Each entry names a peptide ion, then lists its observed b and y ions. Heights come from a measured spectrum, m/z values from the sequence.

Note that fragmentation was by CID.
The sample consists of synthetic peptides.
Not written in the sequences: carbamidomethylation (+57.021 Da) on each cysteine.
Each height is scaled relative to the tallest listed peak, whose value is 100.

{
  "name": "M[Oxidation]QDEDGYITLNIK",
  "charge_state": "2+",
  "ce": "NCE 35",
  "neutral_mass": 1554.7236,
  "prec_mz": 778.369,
  "m_z": [260.197, 276.101, 374.240, 391.128, 461.274, 487.324, 518.787, 520.171, 583.309, 588.372, 635.198, 640.822, 692.219, 701.456, 855.283, 864.519, 921.540, 968.367, 1036.567, 1069.414, 1165.610, 1182.498, 1280.637, 1296.541, 1408.695, 1409.625],
  "height": [6, 17, 29, 14, 1, 29, 2, 17, 9, 100, 35, 1, 6, 63, 18, 13, 50, 31, 51, 13, 29, 18, 50, 12, 4, 9],
  "assignment": ["y2", "b2", "y3", "b3", "y8^2", "y4", "y9^2", "b4", "y10^2", "y5", "b5", "y11^2", "b6", "y6", "b7", "y7", "y8", "b8", "y9", "b9", "y10", "b10", "y11", "b11", "y12", "b12"]
}

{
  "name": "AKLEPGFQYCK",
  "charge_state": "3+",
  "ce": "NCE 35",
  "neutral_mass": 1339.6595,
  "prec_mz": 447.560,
  "m_z": [147.113, 157.115, 200.139, 235.607, 270.163, 298.674, 299.636, 307.143, 313.223, 372.208, 373.171, 401.681, 436.237, 442.266, 470.207, 514.729, 517.769, 539.319, 571.271, 596.340, 598.265, 635.318, 743.409, 745.334, 802.355],
  "height": [6, 1, 5, 3, 2, 7, 25, 7, 4, 100, 28, 3, 87, 13, 75, 7, 5, 2, 22, 24, 98, 2, 18, 8, 8],
  "assignment": ["y1", "b3^2", "b2", "y3^2", "b5^2", "b6^2", "y4^2", "y2", "b3", "b7^2", "y5^2", "y6^2", "b8^2", "b4", "y3", "y8^2", "b9^2", "b5", "y9^2", "b6", "y4", "y10^2", "b7", "y5", "y6"]
}

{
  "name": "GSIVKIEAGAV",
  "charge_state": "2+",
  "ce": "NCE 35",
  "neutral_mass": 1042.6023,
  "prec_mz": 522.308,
  "m_z": [189.123, 243.158, 246.145, 258.145, 317.182, 357.213, 393.740, 399.740, 428.250, 446.225, 450.282, 463.769, 485.308, 493.798, 559.309, 598.392, 687.404, 727.435, 786.472, 798.472, 855.493, 899.556, 926.531],
  "height": [4, 2, 5, 4, 9, 13, 4, 11, 15, 18, 22, 100, 16, 29, 7, 5, 24, 20, 24, 24, 9, 4, 25],
  "assignment": ["y2", "b5^2", "y3", "b3", "y4", "b4", "y8^2", "b8^2", "b9^2", "y5", "y9^2", "b10^2", "b5", "y10^2", "y6", "b6", "y7", "b7", "y8", "b8", "b9", "y9", "b10"]
}

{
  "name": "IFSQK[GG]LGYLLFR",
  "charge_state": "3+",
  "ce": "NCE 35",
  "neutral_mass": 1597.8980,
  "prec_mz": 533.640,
  "m_z": [175.119, 261.160, 274.681, 322.187, 348.192, 356.213, 359.698, 384.724, 416.240, 435.271, 441.266, 444.751, 476.250, 526.282, 548.355, 562.335, 582.824, 626.364, 639.366, 669.880, 711.419, 712.900, 718.388, 743.414, 768.440, 831.472, 881.524, 888.494, 1051.557, 1164.641],
  "height": [2, 24, 6, 49, 4, 19, 2, 9, 17, 97, 9, 15, 18, 17, 54, 8, 55, 2, 34, 100, 28, 4, 12, 20, 56, 10, 3, 8, 5, 2],
  "assignment": ["y1", "b2", "y4^2", "y2", "b3", "y5^2", "b5^2", "y6^2", "b6^2", "y3", "y7^2", "b7^2", "b4", "b8^2", "y4", "y8^2", "b9^2", "y9^2", "b10^2", "y10^2", "y5", "b11^2", "b5", "y11^2", "y6", "b6", "y7", "b7", "b8", "b9"]
}

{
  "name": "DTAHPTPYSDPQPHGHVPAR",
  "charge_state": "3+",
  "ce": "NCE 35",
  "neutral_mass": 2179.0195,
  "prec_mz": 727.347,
  "m_z": [343.209, 387.212, 425.178, 435.738, 442.277, 548.294, 579.336, 605.807, 623.278, 636.358, 649.323, 655.786, 704.312, 773.417, 779.381, 801.353, 829.905, 869.882, 870.469, 878.432, 919.416, 970.427, 1085.453, 1095.581, 1310.565],
  "height": [6, 2, 11, 19, 2, 100, 4, 2, 3, 9, 2, 2, 1, 3, 12, 1, 3, 7, 33, 60, 4, 3, 68, 6, 4],
  "assignment": ["y3", "y7^2", "b4", "y8^2", "y4", "y10^2", "y5", "y11^2", "b6", "y6", "y12^2", "b12^2", "b13^2", "y7", "y14^2", "b15^2", "y15^2", "b16^2", "y8", "y16^2", "b17^2", "b9", "b10", "y10", "b12"]
}

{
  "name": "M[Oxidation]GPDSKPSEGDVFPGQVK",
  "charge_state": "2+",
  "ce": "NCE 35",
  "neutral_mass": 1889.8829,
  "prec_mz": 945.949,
  "m_z": [417.144, 431.261, 504.176, 528.314, 630.317, 632.271, 675.382, 682.295, 694.364, 729.324, 730.822, 737.880, 759.332, 774.451, 816.356, 823.362, 843.920, 872.896, 889.478, 1002.420, 1075.542, 1117.447, 1162.574, 1216.515, 1259.627, 1363.583, 1387.722, 1474.754, 1645.716, 1744.785],
  "height": [17, 4, 11, 54, 4, 11, 19, 2, 4, 2, 2, 22, 1, 26, 3, 6, 11, 12, 3, 1, 4, 19, 4, 16, 100, 47, 6, 31, 2, 1],
  "assignment": ["b4", "y4", "b5", "y5", "y12^2", "b6", "y6", "b13^2", "y13^2", "b7", "b14^2", "y14^2", "b15^2", "y7", "b8", "b16^2", "y16^2", "b17^2", "y8", "b10", "y10", "b11", "y11", "b12", "y12", "b13", "y13", "y14", "b16", "b17"]
}

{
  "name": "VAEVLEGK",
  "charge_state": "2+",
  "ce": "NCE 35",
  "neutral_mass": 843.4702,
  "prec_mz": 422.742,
  "m_z": [171.113, 204.134, 300.155, 333.177, 337.690, 399.224, 446.261, 512.308, 545.329, 641.350, 674.372, 745.409],
  "height": [30, 8, 12, 8, 2, 9, 19, 5, 22, 6, 100, 19],
  "assignment": ["b2", "y2", "b3", "y3", "y6^2", "b4", "y4", "b5", "y5", "b6", "y6", "y7"]
}

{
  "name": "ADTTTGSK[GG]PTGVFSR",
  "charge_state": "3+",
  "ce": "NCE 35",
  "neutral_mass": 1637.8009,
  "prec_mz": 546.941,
  "m_z": [175.119, 187.071, 262.151, 288.119, 382.208, 389.167, 409.219, 438.707, 487.233, 490.214, 503.277, 508.288, 537.757, 565.309, 566.267, 575.304, 615.802, 625.828, 634.268, 666.357, 676.352, 689.336, 726.876, 763.410, 784.389, 876.406],
  "height": [1, 6, 3, 8, 100, 7, 23, 15, 2, 12, 31, 18, 12, 25, 23, 42, 9, 76, 6, 11, 27, 5, 49, 56, 4, 27],
  "assignment": ["y1", "b2", "y2", "b3", "y7^2", "b4", "y3", "b8^2", "b9^2", "b5", "y8^2", "y4", "b10^2", "y5", "b11^2", "y10^2", "b12^2", "y11^2", "b7", "y6", "y12^2", "b13^2", "y13^2", "y7", "y14^2", "b8"]
}